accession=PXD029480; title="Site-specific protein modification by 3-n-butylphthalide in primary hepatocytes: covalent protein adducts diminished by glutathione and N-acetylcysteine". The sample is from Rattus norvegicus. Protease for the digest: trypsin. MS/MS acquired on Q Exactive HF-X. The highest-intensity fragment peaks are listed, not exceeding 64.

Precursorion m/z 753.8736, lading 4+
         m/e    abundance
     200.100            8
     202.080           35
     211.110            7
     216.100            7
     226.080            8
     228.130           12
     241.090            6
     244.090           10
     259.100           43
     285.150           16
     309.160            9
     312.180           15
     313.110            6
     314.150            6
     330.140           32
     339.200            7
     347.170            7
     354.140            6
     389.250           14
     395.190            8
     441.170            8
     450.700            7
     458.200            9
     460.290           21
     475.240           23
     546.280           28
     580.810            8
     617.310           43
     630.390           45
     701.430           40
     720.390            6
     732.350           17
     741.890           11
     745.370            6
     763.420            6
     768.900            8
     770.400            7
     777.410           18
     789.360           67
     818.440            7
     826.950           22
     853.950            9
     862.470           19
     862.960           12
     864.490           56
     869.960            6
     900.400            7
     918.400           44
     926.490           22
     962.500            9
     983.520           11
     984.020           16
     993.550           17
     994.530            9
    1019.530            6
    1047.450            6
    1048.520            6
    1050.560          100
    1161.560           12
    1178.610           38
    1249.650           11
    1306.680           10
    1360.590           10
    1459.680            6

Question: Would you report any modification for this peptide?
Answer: No reportable modification.

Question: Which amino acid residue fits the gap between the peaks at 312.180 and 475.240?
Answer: Taking the difference yields 163.060, in agreement with tyrosine (Y), residue mass 163.063.

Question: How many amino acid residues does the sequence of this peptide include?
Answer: It has 28 residues.

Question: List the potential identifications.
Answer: LNGVQAHELGLVNHAVAQNEEGDAAYHR [secure]

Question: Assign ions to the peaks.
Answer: {"211.110": "b2-NH3", "228.130": "b2", "309.160": "y5++", "312.180": "y2", "395.190": "y7++", "450.700": "y8-H2O++", "475.240": "y3", "546.280": "y4", "617.310": "y5", "720.390": "b7", "732.350": "y6", "741.890": "b14++", "768.900": "b15-NH3++", "777.410": "b15++", "789.360": "y7", "818.440": "b16-NH3++", "826.950": "b16++", "853.950": "b17-NH3++", "862.470": "b17++", "900.400": "y8-H2O", "918.400": "y8", "926.490": "b18++", "962.500": "b9", "983.520": "b19++", "984.020": "b19++ M+1", "1019.530": "b10", "1047.450": "y9", "1360.590": "y12", "1459.680": "y13"}